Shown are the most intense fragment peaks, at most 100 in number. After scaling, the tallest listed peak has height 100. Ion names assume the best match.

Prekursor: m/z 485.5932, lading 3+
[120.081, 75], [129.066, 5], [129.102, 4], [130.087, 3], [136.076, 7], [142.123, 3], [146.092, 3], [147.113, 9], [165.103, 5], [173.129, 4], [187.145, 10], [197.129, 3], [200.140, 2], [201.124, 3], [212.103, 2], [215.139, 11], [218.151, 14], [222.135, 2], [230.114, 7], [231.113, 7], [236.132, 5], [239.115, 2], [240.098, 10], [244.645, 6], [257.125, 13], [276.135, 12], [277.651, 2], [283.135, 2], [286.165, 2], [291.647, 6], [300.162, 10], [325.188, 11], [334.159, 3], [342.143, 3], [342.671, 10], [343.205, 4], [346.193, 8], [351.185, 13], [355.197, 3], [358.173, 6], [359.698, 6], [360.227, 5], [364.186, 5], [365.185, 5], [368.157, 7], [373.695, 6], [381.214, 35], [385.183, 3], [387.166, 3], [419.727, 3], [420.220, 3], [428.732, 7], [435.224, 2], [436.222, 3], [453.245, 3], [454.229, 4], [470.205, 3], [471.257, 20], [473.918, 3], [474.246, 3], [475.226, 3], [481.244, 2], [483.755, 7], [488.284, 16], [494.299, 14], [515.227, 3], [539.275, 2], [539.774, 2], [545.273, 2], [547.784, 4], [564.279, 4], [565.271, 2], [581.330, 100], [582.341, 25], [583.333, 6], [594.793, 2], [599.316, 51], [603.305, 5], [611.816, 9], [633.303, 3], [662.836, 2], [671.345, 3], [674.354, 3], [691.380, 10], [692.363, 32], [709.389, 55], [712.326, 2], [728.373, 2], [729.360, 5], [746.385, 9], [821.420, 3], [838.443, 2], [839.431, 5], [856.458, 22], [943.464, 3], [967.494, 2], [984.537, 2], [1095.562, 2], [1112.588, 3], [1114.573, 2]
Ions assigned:
y(1)	147.11
y(2)	218.15
y(3)	381.21
y(4)	494.30
y(5)	581.33
y(6)	709.39
y(6)^2	355.20
y(7)	856.46
y(7)^2	428.73
y(11)^2	671.35
b(2)	215.14
b(4)	471.26
b(5)	599.32
b(6)	746.39
y(1)-18	129.10
y(1)-17	130.09
y(2)-18	200.14
y(2)-17	201.12
y(3)-17	364.19
y(6)-18	691.38
y(6)-17	692.36
y(6)-18^2	346.19
y(7)-18	838.44
y(7)-17	839.43
y(7)-18^2	419.73
y(7)-17^2	420.22
y(8)-17	967.49
y(8)-18^2	483.76
y(9)-18^2	547.78
y(10)-18^2	611.82
y(11)-17^2	662.84
b(2)-18	197.13
b(3)-18	325.19
b(4)-18	453.25
b(4)-17	454.23
b(6)-18	728.37
b(6)-17	729.36
b(8)-18	943.46
a(2)	187.15
int(TQ-18)	212.10
int(TQ)	230.11
int(QQ)	257.13
int(QF)	276.14
int(TQQ)	358.17
int(QQQ)	385.18
int(SIYA)	435.22
immonium F	120.08
immonium Y	136.08
Proposed peptide: ITQQQFQSIYAK
Probability correct: 99%
Modifications: none; Chemical formula: C66H103N17O20; Precursor mass error: +0.9 ppm; Organism: Homo sapiens; Observed mass: 1453.758 Da; Order not fixed by the main ion series: none

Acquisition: Sample origin: Homo sapiens. Proteins were proteolysed with trypsin. Acquired with HCD fragmentation.